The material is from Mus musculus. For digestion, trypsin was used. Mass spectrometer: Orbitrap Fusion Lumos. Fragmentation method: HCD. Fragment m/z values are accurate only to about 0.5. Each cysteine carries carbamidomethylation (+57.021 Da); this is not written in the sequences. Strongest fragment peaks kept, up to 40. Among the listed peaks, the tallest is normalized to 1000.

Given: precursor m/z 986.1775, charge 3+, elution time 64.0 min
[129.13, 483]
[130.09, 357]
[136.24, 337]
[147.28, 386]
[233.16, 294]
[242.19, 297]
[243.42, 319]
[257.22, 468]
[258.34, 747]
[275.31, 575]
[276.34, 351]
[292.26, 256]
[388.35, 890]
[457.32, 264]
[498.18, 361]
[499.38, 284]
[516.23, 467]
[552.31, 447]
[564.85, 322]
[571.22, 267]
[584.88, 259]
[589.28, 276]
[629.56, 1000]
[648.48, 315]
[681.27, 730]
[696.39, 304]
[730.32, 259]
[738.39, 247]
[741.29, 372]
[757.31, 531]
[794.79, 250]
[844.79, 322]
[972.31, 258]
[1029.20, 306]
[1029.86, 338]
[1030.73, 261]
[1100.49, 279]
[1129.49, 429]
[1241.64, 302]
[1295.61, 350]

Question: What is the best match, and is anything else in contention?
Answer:
* FKAELTNSGSPYYQELVGQSQLQLQK	very strong

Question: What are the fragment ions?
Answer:
y1-H2O	129.13
imm. Y	136.24
y1	147.28
y2-H2O	257.22
y2	275.31
y3	388.35
y4	516.23
b5	589.28
y5	629.56
b12(2+)	648.48
b13(2+)	730.32
y6	757.31
y7	844.79
y9	1029.86
y9 iso1	1030.73
b20(2+)	1100.49
b12	1295.61